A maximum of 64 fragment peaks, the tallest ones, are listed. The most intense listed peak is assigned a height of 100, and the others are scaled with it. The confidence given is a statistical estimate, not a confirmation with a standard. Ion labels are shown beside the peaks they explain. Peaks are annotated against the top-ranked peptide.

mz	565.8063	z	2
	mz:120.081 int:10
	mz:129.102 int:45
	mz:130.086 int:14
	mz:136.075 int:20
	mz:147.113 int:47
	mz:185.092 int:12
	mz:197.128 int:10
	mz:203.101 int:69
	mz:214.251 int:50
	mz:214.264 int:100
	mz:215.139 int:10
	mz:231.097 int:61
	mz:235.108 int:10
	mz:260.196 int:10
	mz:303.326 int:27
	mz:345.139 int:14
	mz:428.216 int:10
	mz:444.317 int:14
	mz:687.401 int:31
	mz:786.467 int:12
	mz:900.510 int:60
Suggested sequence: no confident match

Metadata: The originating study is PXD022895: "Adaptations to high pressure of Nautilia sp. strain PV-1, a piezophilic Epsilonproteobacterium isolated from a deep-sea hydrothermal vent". The sample under study is from Nautilia sp. PV-1. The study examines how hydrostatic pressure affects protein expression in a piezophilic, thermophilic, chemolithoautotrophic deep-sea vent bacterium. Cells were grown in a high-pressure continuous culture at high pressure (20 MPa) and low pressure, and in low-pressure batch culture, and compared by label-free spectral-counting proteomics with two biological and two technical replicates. Cleaved with trypsin. Instrument used: Q Exactive HF.